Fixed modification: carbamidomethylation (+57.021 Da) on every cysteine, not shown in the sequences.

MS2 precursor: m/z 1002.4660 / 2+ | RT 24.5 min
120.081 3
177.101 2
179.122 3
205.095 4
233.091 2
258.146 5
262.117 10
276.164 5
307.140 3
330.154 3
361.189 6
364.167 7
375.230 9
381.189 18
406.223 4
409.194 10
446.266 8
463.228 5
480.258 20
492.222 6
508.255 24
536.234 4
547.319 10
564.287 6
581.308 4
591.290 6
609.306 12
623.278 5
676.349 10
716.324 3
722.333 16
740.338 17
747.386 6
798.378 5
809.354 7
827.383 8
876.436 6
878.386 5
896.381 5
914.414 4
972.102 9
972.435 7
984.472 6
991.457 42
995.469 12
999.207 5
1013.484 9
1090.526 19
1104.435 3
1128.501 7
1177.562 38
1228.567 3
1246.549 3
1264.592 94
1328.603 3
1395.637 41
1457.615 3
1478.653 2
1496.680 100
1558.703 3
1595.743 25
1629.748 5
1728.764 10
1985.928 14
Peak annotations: imm(F) = 120.08; a2 = 177.10; b2 = 205.10; y2-H2O = 258.15; b3 = 262.12; y3 = 375.23; b4 = 409.19; y4 = 446.27; a5 = 480.26; b5 = 508.26; y5 = 547.32; a6 = 581.31; b6-H2O = 591.29; b6 = 609.31; y6 = 676.35; b7-H2O = 722.33; b7 = 740.34; y7 = 747.39; y15++ = 798.38; b8-H2O = 809.35; b8 = 827.38; y8 = 876.44; b9-H2O = 896.38; b9 = 914.41; y9 = 991.46; b10-H2O = 995.47; b10 = 1013.48; y10 = 1090.53; b11 = 1128.50; y11 = 1177.56; y12 = 1264.59; b13 = 1328.60; y13 = 1395.64; b14 = 1457.62; y14-H2O = 1478.65; y14 = 1496.68; b15 = 1558.70; y15 = 1595.74; b17 = 1728.76
What it could be:
1) GFGFVTMSSVDEAETAVEK (99%)
Error: -1.0 ppm
Share of listed intensity explained: 82%
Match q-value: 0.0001
Observed mass: 2002.917 Da
Order taken from the database: G1-F2, E18-K19

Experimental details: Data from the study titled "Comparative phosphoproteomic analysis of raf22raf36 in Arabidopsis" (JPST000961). Origin (species): Arabidopsis thaliana. Proteins were cut into peptides with trypsin. Instrument: TripleTOF 5600.